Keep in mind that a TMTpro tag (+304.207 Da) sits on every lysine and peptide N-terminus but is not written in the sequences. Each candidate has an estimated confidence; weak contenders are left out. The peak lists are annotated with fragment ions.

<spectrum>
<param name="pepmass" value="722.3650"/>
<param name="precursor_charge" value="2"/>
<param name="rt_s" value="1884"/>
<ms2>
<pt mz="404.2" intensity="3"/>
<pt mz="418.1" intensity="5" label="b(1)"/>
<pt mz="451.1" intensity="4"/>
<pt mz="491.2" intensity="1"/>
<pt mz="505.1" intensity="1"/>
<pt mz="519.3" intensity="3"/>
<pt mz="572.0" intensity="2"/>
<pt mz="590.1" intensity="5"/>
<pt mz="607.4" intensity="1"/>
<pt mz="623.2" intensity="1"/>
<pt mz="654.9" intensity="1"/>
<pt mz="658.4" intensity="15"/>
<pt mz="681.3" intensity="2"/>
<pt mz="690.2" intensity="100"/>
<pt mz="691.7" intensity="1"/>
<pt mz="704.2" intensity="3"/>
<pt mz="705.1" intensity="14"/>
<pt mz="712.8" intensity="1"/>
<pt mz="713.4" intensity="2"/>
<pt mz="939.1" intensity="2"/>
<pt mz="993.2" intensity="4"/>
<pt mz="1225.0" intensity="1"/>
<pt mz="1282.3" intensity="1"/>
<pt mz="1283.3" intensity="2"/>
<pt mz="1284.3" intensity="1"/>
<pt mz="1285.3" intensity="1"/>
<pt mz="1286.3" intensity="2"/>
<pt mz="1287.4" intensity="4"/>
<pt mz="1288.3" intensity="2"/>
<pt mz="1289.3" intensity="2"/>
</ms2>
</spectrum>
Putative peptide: LM(+15.99)ESGM(+15.99)NVAR - weak, 60%

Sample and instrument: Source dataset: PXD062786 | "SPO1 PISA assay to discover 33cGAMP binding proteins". Sample organism: Bacillus phage SPO1. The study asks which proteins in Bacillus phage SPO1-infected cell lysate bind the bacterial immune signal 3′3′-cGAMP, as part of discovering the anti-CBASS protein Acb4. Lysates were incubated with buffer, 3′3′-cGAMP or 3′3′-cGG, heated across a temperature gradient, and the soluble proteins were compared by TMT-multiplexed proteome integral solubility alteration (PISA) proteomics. Experimental condition: material: phage-infected cell lysate; extract: soluble protein after heat treatment (PISA); multiplexed conditions: buffer control, 3′3′-cGAMP 200 µM, 3′3′-cGG 200 µM; heat gradient 48–58 °C. Protein cleavage by trypsin. Data were collected with CID fragmentation on Orbitrap Eclipse. Fragment m/z values are accurate only to about 0.5.